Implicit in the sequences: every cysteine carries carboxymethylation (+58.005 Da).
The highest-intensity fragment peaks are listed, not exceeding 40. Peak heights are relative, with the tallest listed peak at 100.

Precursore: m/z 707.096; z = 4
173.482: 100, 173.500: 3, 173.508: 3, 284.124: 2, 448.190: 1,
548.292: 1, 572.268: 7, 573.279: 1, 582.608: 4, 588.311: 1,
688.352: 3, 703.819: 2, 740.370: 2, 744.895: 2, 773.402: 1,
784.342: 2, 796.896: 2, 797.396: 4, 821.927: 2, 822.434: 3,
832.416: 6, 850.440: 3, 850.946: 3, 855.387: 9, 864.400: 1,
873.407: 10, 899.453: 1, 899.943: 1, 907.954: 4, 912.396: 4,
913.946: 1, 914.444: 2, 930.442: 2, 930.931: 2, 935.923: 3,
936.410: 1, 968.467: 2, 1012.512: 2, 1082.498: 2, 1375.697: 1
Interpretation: NWRDPDQVDGPGLSYLSSHIANVER
Confidence: strong
Close rivals: none in contention
Explained intensity: 18%
Cleavages seen: 10 of 24
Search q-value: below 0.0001
Precursor neutral mass: 2824.355 Da
Fragment assignments: 907.954 is y17++ | 912.396 is b7 | 688.352 is y12++ | 850.946 is y16++ M+1 | 822.434 is y15++ M+1 | 850.440 is y16++ | 821.927 is y15++ | 1012.512 is y9 | 784.342 is b6 | 744.895 is y13++ | 548.292 is y15+++ | 773.402 is y14++ | 588.311 is y5 | 448.190 is b7-NH3++ | 899.453 is y17-NH3++ | 1375.697 is y12

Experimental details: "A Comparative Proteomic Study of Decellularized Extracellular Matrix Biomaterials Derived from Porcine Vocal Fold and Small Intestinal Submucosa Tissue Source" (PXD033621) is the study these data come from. Derived from Sus scrofa. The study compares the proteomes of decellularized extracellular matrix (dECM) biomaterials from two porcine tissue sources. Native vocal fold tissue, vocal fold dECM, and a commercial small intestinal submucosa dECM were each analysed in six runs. Experimental condition: material: vocal fold; treatment: native (not decellularized). Digestion enzyme: trypsin. Note that the instrument was Orbitrap Fusion.